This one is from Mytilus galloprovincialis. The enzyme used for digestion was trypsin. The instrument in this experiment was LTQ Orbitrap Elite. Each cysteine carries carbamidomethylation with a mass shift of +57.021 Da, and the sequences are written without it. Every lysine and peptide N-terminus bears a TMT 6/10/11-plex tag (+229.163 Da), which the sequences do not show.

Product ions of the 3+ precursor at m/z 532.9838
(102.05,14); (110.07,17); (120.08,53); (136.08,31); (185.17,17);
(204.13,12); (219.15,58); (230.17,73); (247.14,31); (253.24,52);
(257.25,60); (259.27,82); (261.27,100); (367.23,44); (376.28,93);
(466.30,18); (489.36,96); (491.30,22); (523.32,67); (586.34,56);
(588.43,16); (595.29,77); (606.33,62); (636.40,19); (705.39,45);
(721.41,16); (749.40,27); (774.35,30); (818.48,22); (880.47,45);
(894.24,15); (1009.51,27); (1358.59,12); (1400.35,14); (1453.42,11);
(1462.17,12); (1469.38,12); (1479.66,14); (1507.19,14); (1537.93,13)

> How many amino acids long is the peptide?
Residues: 10.

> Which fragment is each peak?
y1 376.28; y2 489.36; y3 588.43; b1 367.23; b2 466.30; b3 523.32; b4 636.40; b6 880.47; b7 1009.51; imm(E) 102.05; imm(H) 110.07; tag ion 230.17

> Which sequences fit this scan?
HVGLEDEVLK (confidence 0.99)

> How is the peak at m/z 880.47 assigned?
For m/z 880.47, the assignment is b6: the first 6 residues (HVGLED), charge 1+.

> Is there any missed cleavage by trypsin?
No, none.

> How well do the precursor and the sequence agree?
The error is +0.4 ppm, given a calculated m/z of 532.9836.

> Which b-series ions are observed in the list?
b1, b2, b3, b4, b6 and b7.